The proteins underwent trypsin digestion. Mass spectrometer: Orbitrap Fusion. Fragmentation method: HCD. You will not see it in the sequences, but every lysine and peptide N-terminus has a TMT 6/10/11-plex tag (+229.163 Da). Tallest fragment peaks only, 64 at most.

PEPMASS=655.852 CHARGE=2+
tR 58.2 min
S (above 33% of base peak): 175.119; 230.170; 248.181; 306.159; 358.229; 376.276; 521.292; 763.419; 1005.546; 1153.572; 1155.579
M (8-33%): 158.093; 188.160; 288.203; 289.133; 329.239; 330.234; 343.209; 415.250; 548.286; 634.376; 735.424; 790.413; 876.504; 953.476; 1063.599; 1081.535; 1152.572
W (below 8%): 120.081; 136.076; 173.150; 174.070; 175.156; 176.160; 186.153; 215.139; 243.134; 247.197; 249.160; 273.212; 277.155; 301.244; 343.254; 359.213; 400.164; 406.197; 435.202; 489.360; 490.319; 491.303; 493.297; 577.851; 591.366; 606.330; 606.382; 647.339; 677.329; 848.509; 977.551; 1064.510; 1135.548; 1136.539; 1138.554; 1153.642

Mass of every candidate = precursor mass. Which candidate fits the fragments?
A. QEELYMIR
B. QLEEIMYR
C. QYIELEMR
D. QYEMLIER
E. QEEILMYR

C.

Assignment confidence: 99%
Peak labels:
* 230.170 = intact tag
* 763.419 = b4
* 306.159 = y2
* 175.119 = y1
* 358.229 = b1
* 521.292 = b2
* 1005.546 = b6
* 634.376 = b3
* 876.504 = b5
* 953.476 = y7
* 548.286 = y4
* 289.133 = y2-NH3
* 330.234 = a1
* 158.093 = y1-NH3
* 790.413 = y6
* 735.424 = a4
* 493.297 = a2
* 677.329 = y5
* 243.134 = int IE
* 136.076 = Y immonium
* 406.197 = int YIE
* 606.382 = a3
* 977.551 = a6
* 277.155 = int YI
* 215.139 = int IE-CO
* 435.202 = y3
* 249.160 = int YI-CO
* 647.339 = precursor-NH3 2+
* 848.509 = a5